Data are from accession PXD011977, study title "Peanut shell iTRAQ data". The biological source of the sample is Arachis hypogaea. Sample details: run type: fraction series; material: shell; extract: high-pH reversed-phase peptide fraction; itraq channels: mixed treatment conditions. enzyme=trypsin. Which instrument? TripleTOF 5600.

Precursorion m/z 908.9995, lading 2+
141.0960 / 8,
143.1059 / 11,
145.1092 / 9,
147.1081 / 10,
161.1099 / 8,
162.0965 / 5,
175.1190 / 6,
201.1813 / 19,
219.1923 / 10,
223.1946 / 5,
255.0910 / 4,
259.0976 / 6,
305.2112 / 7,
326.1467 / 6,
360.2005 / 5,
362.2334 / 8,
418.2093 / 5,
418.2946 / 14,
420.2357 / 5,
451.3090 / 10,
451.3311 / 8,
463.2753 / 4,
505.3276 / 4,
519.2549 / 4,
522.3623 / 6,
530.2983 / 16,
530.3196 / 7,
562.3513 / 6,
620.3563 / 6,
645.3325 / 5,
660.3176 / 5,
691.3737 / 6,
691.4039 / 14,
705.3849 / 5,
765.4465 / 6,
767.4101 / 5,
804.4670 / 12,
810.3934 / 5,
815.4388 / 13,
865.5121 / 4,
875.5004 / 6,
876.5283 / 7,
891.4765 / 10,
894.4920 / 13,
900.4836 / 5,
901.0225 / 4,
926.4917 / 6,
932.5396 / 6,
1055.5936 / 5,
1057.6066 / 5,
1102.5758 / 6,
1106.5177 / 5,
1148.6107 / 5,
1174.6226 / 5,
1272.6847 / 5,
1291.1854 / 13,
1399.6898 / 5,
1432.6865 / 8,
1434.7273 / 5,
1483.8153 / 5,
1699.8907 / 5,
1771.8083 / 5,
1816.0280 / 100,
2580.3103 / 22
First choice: [iTRAQ8plex]-LSDFGVQ[Deamidated]GADAK[iTRAQ8plex], fairly high, 85% / something unlisted, very low, 15%
Modified residues: an iTRAQ 8-plex tag on the N-terminus, deamidation on Q7 and an iTRAQ 8-plex tag on K12
Theoretical neutral mass: 1815.9828 Da
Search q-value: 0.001
Protein: monodehydroascorbate reductase (NADH) (Ahy_A02g005596, A0A445E7N6)
Protein positions: 128-139
Protein's organism: Arachis hypogaea
Neutral mass: 1815.984 Da
Residues whose order the peaks leave open: G5-V6, G8-D10, A11-K12
Fragment annotation: y2 (522.36) | y5 (765.45) | y6 (894.49) | y11 (1399.69) | b1 (418.29) | b2 (505.33) | b3 (620.36) | b4 (767.41) | y4-NH3 (691.40) | prec-NH3 2+ (900.48) | tag ion (305.21)